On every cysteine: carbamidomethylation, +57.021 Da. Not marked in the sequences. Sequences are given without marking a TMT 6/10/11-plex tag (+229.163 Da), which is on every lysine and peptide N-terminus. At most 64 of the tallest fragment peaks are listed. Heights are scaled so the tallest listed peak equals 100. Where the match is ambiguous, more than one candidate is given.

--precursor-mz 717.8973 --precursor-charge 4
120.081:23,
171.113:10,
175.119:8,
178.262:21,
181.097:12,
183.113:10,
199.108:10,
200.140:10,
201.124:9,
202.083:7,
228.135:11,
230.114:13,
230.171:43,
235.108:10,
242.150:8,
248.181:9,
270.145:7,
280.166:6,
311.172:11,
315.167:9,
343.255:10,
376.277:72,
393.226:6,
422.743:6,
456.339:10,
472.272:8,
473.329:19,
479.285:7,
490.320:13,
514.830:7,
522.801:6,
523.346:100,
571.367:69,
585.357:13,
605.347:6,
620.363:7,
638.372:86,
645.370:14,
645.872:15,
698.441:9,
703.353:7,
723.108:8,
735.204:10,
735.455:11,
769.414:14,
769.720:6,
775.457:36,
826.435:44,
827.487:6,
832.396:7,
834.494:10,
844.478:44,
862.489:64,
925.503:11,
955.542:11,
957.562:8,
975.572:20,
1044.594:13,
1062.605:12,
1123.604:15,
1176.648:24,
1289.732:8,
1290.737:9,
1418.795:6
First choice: LLDFGSLSNLQVTQPTVGMN(deam)FK, 99%
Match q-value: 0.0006 | Observed mass: 2867.560 Da
Fragment matches: 523.35 -> y2+, 638.37 -> y3+, 376.28 -> y1+, 571.37 -> b3+, 862.49 -> b6+, 826.44 -> y5+, 844.48 -> b6-H2O+, 230.17 -> whole tag, 775.46 -> b5+, 1176.65 -> b9+, 120.08 -> Imm-F, 975.57 -> b7+, 1123.60 -> y8+, 769.41 -> y4+, 230.11 -> internal TQ, 1044.59 -> b8-H2O+, 1062.61 -> b8+, 181.10 -> internal PT-H2O, 228.14 -> internal NL, 925.50 -> y6+, 456.34 -> b2+, 343.26 -> b1+, 834.49 -> a6+, 183.11 -> internal SL-H2O, 199.11 -> internal PT, 171.11 -> internal PT-CO, 200.14 -> internal NL-CO, 201.12 -> internal SL, 315.17 -> internal LSN, 1290.74 -> b10+ isotope, 1289.73 -> b10+, 957.56 -> b7-H2O+, 242.15 -> internal LQ, 202.08 -> internal SN, 620.36 -> y3-H2O+

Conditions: Source organism: Cricetulus griseus. Recorded for this sample: tmt channels: CHO-K1-IgG cells, CHL-YN-IgG cells, lung tissue (triplicates); fraction: 24. The digestion used trypsin. Spectra were acquired by HCD fragmentation; the instrument was Orbitrap Fusion Lumos.